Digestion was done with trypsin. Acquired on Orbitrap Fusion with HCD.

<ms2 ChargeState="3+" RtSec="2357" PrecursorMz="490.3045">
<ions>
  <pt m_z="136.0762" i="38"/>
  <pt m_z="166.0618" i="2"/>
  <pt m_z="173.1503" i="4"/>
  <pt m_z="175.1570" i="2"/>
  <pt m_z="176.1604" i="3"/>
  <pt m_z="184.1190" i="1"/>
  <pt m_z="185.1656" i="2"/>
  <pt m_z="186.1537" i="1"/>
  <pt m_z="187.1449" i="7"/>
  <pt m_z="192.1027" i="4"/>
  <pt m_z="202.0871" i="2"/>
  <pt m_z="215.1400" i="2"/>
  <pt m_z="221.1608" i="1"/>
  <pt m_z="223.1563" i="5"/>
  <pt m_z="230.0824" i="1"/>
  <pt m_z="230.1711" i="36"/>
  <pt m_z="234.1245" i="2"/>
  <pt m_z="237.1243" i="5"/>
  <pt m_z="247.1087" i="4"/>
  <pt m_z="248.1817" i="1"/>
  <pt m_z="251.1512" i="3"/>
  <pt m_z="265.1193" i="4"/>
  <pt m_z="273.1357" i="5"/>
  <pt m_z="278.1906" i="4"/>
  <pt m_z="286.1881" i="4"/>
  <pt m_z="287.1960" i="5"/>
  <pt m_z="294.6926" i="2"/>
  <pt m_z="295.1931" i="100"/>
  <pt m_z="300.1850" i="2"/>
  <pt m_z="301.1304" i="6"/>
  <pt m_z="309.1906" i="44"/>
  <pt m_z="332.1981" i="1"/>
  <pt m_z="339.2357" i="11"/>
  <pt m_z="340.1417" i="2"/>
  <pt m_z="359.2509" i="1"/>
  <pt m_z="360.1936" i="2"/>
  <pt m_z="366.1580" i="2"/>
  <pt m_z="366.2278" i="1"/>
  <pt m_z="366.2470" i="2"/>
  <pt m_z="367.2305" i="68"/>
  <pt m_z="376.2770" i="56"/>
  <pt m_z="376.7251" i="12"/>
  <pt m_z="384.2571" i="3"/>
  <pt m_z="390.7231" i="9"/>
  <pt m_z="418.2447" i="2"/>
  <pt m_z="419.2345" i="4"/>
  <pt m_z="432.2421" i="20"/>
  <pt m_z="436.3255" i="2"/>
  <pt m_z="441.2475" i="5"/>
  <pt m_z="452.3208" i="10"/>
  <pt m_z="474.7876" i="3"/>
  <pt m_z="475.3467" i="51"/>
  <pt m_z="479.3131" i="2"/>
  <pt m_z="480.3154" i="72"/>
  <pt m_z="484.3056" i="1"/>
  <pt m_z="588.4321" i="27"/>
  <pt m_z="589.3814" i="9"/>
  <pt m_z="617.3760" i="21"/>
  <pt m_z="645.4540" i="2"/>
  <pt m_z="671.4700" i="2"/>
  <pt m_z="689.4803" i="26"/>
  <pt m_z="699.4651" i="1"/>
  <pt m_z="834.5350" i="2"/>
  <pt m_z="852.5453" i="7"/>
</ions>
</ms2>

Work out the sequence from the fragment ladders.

The 3+ precursor at m/z 490.3045 corresponds to a neutral mass of 1467.892 Da.

y series (read from the C-terminus; start 19.018, water plus a proton):
y1 376.2770: +357.2592 = K(+229.16)
y2 475.3467: +99.0697 = V
y3 588.4321: +113.0854 = L/I
y4 689.4803: +101.0482 = T
y5 852.5453: +163.0650 = Y
Step from the final y ion to the whole peptide (MH+): 616.35 = a gap (residues unknown)

We read the b series from the N-terminus, starting from a proton (1.007):
b1 367.2305: +366.2232 = H with the terminal +229.16
b2 480.3154: +113.0849 = L/I
b3 617.3760: +137.0606 = H

Peptide: (tmt)-HLHYTLVK(tmt) | calculated mass: 1467.897 Da. The ladders do not distinguish L from I.

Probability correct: 99%
Fragment matches: 136.0762 = Y immonium, 184.1190 = b1^2, 187.1449 = internal TL-CO, 215.1400 = internal TL, 223.1563 = internal LH-CO, 230.1711 = whole tag, 237.1243 = internal YT-CO, 247.1087 = internal YT-H2O, 251.1512 = internal LH, 265.1193 = internal YT, 273.1357 = internal HY-CO, 300.1850 = b3-H2O^2, 301.1304 = internal HY, 309.1906 = b3^2, 339.2357 = a1, 359.2509 = y1-NH3, 367.2305 = b1, 376.2770 = y1, 390.7231 = b4^2, 432.2421 = b5-H2O^2, 441.2475 = b5^2, 452.3208 = a2, 475.3467 = y2, 480.3154 = b2, 484.3056 = precursor-H2O^3, 588.4321 = y3, 589.3814 = a3, 617.3760 = b3, 671.4700 = y4-H2O, 689.4803 = y4, 834.5350 = y5-H2O, 852.5453 = y5